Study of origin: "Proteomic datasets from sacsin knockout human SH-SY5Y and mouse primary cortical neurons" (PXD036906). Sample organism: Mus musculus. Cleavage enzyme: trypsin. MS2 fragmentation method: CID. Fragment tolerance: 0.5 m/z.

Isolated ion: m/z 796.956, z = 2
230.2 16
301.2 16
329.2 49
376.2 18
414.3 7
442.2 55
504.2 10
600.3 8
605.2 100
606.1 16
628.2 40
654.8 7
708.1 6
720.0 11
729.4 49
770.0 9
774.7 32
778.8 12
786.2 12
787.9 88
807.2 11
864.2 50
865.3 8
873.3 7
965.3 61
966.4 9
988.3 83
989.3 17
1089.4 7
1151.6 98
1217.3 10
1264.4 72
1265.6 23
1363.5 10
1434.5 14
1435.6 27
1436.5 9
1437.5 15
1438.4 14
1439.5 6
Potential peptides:
1) (+229.16)-VIWTGSDTQK(+229.16) 99%
Elemental formula: C66[13C]8H119N15[15N]2O21 | Theoretical neutral mass: 1591.8976 Da | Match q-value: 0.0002 | Protein's organism: Mus musculus | Precursor neutral mass: 1591.897 Da
Interpreted peaks:
605.2	y3
1151.6	y8
787.9	precursor-H2O(2+)
988.3	b7
1264.4	y9
965.3	y7
442.2	b2
864.2	y6
329.2	b1
729.4	b4
628.2	b3
1265.6	y9 iso1
376.2	y1
989.3	b7 iso1
606.1	y3 iso1
301.2	a1
786.2	b5
720.0	y4
807.2	y5
1217.3	b9
504.2	y2
966.4	y7 iso1
865.3	y6 iso1
600.3	a3
873.3	b6
1089.4	b8
414.3	a2